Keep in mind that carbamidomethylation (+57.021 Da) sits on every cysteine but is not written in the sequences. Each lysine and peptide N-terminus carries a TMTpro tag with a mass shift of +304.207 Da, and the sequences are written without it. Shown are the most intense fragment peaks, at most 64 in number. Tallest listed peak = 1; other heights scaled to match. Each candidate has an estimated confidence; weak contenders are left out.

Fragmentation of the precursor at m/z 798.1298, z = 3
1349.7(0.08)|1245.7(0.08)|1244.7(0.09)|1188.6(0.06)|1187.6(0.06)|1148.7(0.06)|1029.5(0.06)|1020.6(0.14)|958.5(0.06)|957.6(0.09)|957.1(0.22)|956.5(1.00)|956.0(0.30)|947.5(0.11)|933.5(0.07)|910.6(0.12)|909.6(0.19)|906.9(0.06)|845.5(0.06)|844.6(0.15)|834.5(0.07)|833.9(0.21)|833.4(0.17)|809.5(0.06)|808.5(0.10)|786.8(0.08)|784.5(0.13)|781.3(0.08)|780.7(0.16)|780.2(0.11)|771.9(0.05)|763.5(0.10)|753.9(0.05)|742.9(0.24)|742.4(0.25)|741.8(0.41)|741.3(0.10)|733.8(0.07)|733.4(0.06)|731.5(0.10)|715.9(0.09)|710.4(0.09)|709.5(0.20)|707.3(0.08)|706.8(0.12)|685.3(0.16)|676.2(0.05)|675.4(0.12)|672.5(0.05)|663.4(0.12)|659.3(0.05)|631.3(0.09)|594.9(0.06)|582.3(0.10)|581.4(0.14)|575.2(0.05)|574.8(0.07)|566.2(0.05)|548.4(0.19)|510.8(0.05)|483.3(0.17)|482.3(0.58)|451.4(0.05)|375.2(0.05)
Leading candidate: ELLALLDDGPAATVQVPLPR - very strong
Modifications: only the fixed ones
Precursor error: -0.9 ppm
Matched intensity: 45%
Bond coverage: 9 of 19
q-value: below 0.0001
Protein: Regulatory protein, LacI (KY5_7382c, A0A291QKP9)
Species: Streptomyces formicae
Measured neutral mass: 2391.368 Da
Fragment matches:
1349.7(0.08) (?)|1245.7(0.08) (b9 13C)|1244.7(0.09) (b9)|1188.6(0.06) (?)|1187.6(0.06) (?)|1148.7(0.06) (y11)|1029.5(0.06) (?)|1020.6(0.14) (?)|958.5(0.06) (?)|957.6(0.09) (?)|957.1(0.22) (?)|956.5(1.00) (b16^2+)|956.0(0.30) (?)|947.5(0.11) (?)|933.5(0.07) (?)|910.6(0.12) (y8 13C)|909.6(0.19) (y8)|906.9(0.06) (?)|845.5(0.06) (b5 13C)|844.6(0.15) (b5)|834.5(0.07) (?)|833.9(0.21) (?)|833.4(0.17) (b14-18^2+)|809.5(0.06) (y7 13C)|808.5(0.10) (y7)|786.8(0.08) (?)|784.5(0.13) (?)|781.3(0.08) (?)|780.7(0.16) (?)|780.2(0.11) (?)|771.9(0.05) (?)|763.5(0.10) (?)|753.9(0.05) (?)|742.9(0.24) (?)|742.4(0.25) (b12^2+)|741.8(0.41) (?)|741.3(0.10) (?)|733.8(0.07) (?)|733.4(0.06) (?)|731.5(0.10) (b4)|715.9(0.09) (?)|710.4(0.09) (y6 13C)|709.5(0.20) (y6)|707.3(0.08) (?)|706.8(0.12) (b11^2+)|685.3(0.16) (?)|676.2(0.05) (?)|675.4(0.12) (?)|672.5(0.05) (?)|663.4(0.12) (?)|659.3(0.05) (?)|631.3(0.09) (?)|594.9(0.06) (?)|582.3(0.10) (?)|581.4(0.14) (y5)|575.2(0.05) (?)|574.8(0.07) (y11^2+)|566.2(0.05) (?)|548.4(0.19) (?)|510.8(0.05) (?)|483.3(0.17) (y4 13C)|482.3(0.58) (y4)|451.4(0.05) (?)|375.2(0.05) (?)

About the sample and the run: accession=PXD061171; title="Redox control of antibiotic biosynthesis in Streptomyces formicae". The sample analysed here came from Streptomyces formicae. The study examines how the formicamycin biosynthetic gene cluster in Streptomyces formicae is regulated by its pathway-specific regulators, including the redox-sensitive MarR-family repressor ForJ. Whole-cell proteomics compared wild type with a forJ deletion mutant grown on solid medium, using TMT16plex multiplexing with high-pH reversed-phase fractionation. Proteins were digested with trypsin. Instrument: Orbitrap Eclipse; fragmentation: CID. Fragments were measured at unit resolution, so match them within 0.5 m/z.